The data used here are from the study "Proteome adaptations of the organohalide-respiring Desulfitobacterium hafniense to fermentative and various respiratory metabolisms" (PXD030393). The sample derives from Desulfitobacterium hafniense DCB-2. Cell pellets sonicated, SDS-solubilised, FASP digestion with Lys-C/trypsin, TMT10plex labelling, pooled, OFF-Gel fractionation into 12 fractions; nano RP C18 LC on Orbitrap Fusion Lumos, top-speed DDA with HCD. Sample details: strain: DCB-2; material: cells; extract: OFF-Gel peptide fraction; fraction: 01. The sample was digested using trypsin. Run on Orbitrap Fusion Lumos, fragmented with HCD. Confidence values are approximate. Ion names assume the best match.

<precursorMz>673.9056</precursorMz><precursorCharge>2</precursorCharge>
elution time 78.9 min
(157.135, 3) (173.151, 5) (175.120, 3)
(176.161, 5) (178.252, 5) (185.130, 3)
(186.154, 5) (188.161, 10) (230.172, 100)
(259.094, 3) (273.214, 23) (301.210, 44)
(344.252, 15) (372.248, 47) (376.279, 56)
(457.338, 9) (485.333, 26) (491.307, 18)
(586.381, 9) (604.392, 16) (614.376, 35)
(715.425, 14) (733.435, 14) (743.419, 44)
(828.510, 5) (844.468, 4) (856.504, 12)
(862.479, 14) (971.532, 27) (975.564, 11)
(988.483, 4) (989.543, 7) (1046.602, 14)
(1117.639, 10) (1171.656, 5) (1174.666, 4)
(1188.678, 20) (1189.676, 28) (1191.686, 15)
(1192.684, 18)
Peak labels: 376.279: y1 | 491.307: y2 | 604.392: y3 | 733.435: y4 | 862.479: y5 | 975.564: y6 | 1046.602: y7 | 301.210: b1 | 372.248: b2 | 485.333: b3 | 614.376: b4 | 743.419: b5 | 856.504: b6 | 971.532: b7 | 586.381: y3-H2O | 715.425: y4-H2O | 844.468: y5-H2O | 273.214: a1 | 344.252: a2 | 457.338: a3 | 828.510: a6 | 157.135: internal AL-CO | 185.130: internal AL | 259.094: internal EE | 230.172: intact tag
Top hit: (tmt)-AALEEIDK(tmt)
Conf.: very high
Modified residues: a TMT 6/10/11-plex tag on the N-terminus and a TMT 6/10/11-plex tag on K8 | Calculated mass: 1345.7859 Da | Mass error: +8.0 ppm | Bonds covered: 7 of 7 | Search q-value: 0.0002 | Protein: Isoleucine--tRNA ligase (ileS, B8FT35) | Species: Desulfitobacterium hafniense | Order not shown by the fragments: none